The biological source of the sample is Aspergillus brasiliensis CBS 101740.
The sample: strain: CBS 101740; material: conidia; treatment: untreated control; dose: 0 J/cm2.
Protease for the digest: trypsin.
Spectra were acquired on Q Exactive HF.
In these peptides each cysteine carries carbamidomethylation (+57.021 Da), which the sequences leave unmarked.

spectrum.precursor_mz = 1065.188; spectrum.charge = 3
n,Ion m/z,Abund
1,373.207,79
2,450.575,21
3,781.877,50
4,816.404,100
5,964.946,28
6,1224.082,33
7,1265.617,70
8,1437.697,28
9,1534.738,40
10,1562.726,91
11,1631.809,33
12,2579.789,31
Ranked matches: {"GKVNYWPNRFDANPPTAPAQGGFATYPEK": "tentative, 60%", "another sequence or form": "tentative, 40%"}
Ions assigned:
y3: 373.21
b13 2+: 781.88
y16 2+: 816.40
y12: 1265.62
y14: 1437.70
y15: 1534.74
b13: 1562.73
y16: 1631.81